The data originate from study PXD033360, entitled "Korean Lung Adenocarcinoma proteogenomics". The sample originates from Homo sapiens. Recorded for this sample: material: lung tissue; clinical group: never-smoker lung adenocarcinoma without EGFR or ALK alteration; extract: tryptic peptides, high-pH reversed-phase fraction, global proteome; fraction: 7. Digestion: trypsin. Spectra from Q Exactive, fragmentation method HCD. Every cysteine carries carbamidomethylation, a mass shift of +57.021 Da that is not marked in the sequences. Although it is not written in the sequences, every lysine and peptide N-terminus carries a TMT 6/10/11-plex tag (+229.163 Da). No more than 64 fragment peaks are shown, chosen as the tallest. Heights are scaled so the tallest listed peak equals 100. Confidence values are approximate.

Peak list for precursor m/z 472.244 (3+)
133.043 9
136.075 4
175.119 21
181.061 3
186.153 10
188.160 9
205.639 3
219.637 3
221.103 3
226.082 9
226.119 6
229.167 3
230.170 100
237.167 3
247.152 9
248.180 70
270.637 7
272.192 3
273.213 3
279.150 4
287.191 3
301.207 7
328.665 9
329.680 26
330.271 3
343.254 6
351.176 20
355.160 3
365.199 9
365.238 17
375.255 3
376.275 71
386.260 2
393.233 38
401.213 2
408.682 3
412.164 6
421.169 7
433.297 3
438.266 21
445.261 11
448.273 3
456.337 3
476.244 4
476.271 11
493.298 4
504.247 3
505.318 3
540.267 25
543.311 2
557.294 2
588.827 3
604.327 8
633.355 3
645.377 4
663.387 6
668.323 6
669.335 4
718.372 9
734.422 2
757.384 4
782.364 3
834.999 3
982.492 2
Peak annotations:
mz,ion
376.275,y(1) +K
237.167,y(2)²⁺ +P
633.355,y(3) +C
393.233,b(1) +Y
540.267,b(2) +M(ox)
668.323,b(3) +Q
782.364,b(4) +N
476.271,b(2)-CH4SO
604.327,b(3)-CH4SO
718.372,b(4)-CH4SO
365.238,a(1)
133.043,immonium C(cam)
136.075,immonium Y
230.170,whole tag
Suggested sequence: YM(ox)QNCPK (0.99)
Calculated monoisotopic mass: 1413.7150 Da
Bonds covered: 6 of 6
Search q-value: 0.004
Protein: Mucin-5B (MUC5B, Q9HC84)
Species: Homo sapiens
Residues whose order the peaks leave open: none